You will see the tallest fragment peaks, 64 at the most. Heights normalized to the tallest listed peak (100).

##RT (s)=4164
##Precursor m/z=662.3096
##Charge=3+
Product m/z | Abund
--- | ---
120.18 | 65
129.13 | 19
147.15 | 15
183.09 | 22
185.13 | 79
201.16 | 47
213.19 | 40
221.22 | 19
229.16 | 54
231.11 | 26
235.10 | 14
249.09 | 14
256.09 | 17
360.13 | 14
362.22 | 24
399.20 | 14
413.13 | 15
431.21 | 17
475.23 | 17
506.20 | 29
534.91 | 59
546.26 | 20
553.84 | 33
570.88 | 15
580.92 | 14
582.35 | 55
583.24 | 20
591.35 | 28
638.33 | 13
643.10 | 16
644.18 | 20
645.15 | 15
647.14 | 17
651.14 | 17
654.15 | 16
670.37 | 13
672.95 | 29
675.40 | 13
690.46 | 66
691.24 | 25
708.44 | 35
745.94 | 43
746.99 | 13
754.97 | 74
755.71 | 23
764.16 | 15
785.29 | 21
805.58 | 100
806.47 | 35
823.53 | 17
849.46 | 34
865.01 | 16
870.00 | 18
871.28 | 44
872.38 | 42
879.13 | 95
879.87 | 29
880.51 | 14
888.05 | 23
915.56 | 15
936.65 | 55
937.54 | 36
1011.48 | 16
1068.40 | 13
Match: LDFTESEGPC[+57.0215]SSEALSKK
P(correct): 0.99
Runners-up: none
Chemical formula: C83H133N21O33S; Explained intensity: 44%; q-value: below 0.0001; Order taken from the database: S6-E7, P9-C10, S16-K17
Identified fragments:
imm. F	120.18
y1-H2O+	129.13
y1+	147.15
a2+	201.16
b2+	229.16
y3+	362.22
y4+	475.23
y5+	546.26
y10++	553.84
y11++	582.35
y12++ or b12-H2O++	647.14
y6+	675.40
y13++	690.46
y14++	754.97
b14++	755.71
y15++	805.58
y8+	849.46
y16++	879.13
y17++	936.65

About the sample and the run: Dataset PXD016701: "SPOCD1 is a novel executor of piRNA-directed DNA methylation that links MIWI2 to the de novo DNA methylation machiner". The sample material stems from Mus musculus. Sample conditions: material: foetal testis; time: embryonic day 16.5; genotype: Spocd1 HA-tagged (Spocd1HA/+); treatment: benzonase; extract: anti-HA immunoprecipitation. Enzyme: trypsin. Measured on Orbitrap Fusion Lumos (HCD). The fragment scans are low resolution (about ±0.5 m/z).